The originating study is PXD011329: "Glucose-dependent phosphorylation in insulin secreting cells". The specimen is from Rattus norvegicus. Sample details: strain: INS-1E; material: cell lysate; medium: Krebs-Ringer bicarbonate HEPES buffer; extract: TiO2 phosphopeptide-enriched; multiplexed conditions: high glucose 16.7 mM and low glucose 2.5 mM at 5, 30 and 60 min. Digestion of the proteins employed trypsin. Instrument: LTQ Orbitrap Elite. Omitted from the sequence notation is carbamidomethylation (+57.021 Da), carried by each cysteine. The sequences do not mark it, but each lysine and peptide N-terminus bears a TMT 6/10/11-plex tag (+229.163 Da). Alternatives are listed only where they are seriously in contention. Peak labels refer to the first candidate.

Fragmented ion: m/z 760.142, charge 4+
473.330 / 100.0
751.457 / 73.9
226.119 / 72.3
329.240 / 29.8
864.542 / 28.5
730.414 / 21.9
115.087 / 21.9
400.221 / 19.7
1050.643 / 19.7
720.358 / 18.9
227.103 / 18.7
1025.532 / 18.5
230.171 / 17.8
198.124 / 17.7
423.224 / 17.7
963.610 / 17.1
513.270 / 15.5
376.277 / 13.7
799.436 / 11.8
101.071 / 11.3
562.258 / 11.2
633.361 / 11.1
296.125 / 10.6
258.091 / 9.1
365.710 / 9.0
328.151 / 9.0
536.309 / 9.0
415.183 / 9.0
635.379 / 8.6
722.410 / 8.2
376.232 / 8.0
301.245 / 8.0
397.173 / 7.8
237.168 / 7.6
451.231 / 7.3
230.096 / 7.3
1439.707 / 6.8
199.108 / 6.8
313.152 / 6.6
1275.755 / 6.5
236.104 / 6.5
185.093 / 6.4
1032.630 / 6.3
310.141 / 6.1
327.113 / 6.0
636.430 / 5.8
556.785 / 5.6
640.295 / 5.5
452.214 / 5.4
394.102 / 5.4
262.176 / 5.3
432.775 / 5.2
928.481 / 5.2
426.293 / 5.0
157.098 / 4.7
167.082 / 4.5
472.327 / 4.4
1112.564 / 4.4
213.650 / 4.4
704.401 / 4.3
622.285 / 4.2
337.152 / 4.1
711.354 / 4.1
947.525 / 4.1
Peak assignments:
376.28: y1 +K
473.33: y2 +P
237.17: y2(2+)
633.36: y3 +C
730.41: y4 +P
365.71: y4(2+)
562.26: y7(2+) +PES[+79.9663]
329.24: b1 +V
426.29: b2 +P
636.43: b4 +PL
751.46: b5 +D
864.54: b6 +L
963.61: b7 +V
1050.64: b8 +S
1275.76: b10 +PQ
799.44: y5-H3PO4
400.22: y5-H3PO4(2+)
928.48: y6-H3PO4
1025.53: y7-H3PO4
513.27: y7-H3PO4(2+)
1112.56: y8-H3PO4
556.79: y8-H3PO4(2+)
1439.71: y11-H3PO4
720.36: y11-H3PO4(2+)
1032.63: b8-H2O
301.25: a1
157.10: internal-SP-CO
167.08: internal-SP-H2O
185.09: internal-SP
198.12: internal-PQ-CO
199.11: internal-PE-CO
226.12: internal-PQ
227.10: internal-PE
230.10: internal-PC-CO
258.09: internal-PC
310.14: internal-PET-H2O
313.15: internal-SPQ
328.15: internal-PET
394.10: internal-PES[+79.9663]
415.18: internal-PETS
423.22: internal-PPLD
451.23: internal-PQPQ
452.21: internal-PQPE
536.31: internal-PPLDL
635.38: internal-PPLDLV
640.30: internal-PQPETS
101.07: immonium Q
230.17: intact tag
What it could be:
#1 VPPLDLVSPQPQPETSPES[+79.9663]PCPK: 99%
PTMs: phosphorylation on S19
Theoretical neutral mass: 3036.5285 Da
Backbone bonds with an ion: 13 of 22
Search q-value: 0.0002
Protein's organism: Rattus norvegicus
Order not fixed by the main ion series: P3-L4, P9-Q10, P11-S16, P17-S19